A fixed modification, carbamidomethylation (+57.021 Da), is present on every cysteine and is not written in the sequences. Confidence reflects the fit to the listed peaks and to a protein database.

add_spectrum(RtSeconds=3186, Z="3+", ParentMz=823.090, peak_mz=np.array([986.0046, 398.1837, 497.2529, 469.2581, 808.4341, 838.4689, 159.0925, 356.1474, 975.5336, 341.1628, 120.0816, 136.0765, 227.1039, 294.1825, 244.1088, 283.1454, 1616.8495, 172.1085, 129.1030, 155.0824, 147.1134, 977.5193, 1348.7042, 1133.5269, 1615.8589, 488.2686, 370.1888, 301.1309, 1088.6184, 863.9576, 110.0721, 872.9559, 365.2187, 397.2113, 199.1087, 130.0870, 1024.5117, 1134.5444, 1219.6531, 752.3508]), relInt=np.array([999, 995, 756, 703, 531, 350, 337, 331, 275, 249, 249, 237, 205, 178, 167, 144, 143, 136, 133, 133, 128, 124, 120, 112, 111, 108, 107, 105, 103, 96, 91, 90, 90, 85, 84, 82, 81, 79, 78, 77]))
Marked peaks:
* 147.1134 = y1
* 294.1825 = y2
* 365.2187 = y3
* 838.4689 = y8
* 975.5336 = y9
* 488.2686 = y9++
* 1088.6184 = y10
* 1219.6531 = y11
* 1348.7042 = y12
* 1615.8589 = y15
* 808.4341 = y15++
* 872.9559 = y16++
* 986.0046 = y18++
* 155.0824 = b2
* 341.1628 = b3
* 398.1837 = b4
* 497.2529 = b5
* 129.1030 = y1-H2O
* 130.0870 = y1-NH3
* 863.9576 = y16-H2O++
* 370.1888 = a4
* 469.2581 = a5
* 199.1087 = internal-PE-CO
* 227.1039 = internal-PE
* 244.1088 = internal-GW
* 301.1309 = internal-GWG
* 356.1474 = internal-PEE
* 397.2113 = internal-EPGI
* 110.0721 = imm. H
* 120.0816 = imm. F
* 159.0925 = imm. W
* 1616.8495 = y15 M+1
Assignment: PGWGVPEEPGIEMLHGTTTLAFK - firm
Formula: C113H171N27O33S; Bond coverage: 14 of 22; Protein: Proteasome subunit beta type-5 (PSMB5, P28074); Residues: 44-66; Neutral mass: 2466.248 Da; Order not fixed by the main ion series: P1-G2, P6-E7, P9-I11, G16-L20

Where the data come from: Source organism: Homo sapiens. Fragmentation = HCD.